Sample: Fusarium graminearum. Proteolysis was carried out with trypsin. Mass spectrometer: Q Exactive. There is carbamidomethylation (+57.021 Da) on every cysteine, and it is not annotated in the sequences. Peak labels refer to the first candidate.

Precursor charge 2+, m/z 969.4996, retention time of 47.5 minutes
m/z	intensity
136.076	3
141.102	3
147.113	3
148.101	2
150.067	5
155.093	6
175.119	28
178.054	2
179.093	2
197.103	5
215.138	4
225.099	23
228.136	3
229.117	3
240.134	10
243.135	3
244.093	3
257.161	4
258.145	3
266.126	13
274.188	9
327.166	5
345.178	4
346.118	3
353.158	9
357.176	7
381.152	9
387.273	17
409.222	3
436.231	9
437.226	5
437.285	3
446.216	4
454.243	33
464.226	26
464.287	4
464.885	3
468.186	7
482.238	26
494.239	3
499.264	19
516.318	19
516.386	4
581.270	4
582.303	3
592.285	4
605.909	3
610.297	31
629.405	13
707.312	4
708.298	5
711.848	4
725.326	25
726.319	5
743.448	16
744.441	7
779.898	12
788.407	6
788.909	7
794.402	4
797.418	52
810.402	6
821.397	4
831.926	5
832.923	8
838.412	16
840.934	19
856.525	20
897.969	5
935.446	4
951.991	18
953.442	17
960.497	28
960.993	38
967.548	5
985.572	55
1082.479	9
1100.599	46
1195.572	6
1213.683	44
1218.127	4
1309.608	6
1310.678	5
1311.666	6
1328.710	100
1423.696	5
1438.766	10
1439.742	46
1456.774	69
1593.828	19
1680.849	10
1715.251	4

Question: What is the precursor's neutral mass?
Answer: 1936.985 Da, obtained as 2 × (m/z − 1.00728).

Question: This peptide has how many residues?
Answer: The peptide has 17 residues.

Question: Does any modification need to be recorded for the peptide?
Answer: Modifications to report: none.

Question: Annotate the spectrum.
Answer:
175.12	y1
274.19	y2
387.27	y3
516.32	y4
629.41	y5
743.45	y6
856.53	y7
985.57	y8
1100.60	y9
1213.68	y10
1328.71	y11
1456.77	y12
1593.83	y13
797.42	y13 2+
1680.85	y14
840.93	y14 2+
258.15	b3
345.18	b4
482.24	b5
610.30	b6
725.33	b7
838.41	b8
953.44	b9
1082.48	b10
1195.57	b11
1309.61	b12
711.85	b13 2+
257.16	y2-NH3
1438.77	y12-H2O
1439.74	y12-NH3
788.41	y13-H2O 2+
788.91	y13-NH3 2+
831.93	y14-H2O 2+
240.13	b3-H2O
327.17	b4-H2O
464.23	b5-H2O
592.29	b6-H2O
707.31	b7-H2O
708.30	b7-NH3
454.24	a5
582.30	a6
960.50	precursor-H2O 2+
960.99	precursor-NH3 2+
197.10	SH-CO internal
215.14	EL-CO internal
225.10	SH internal
228.14	LN internal
229.12	DL internal
243.14	EL internal
244.09	QD internal
266.13	HQ internal
353.16	SHQ internal
357.18	QDL internal
381.15	HQD internal
468.19	SHQD internal
494.24	HQDL internal

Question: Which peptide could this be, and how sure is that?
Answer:
* GSLSHQDLDELNIEIVR (confidence 99%)

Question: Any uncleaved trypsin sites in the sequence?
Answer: Zero.

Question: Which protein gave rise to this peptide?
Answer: V-type proton ATPase subunit (FUG_LOCUS562326, A0A2H3H1T1, Gibberella zeae), residues 162 to 178.

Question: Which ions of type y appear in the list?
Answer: y1, y2, y3, y4, y5, y6, y7, y8, y9, y10, y11, y12, y13 and y14.

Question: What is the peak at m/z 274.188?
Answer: The ion y2 accounts for m/z 274.188: the last 2 residues (VR), charge 1+.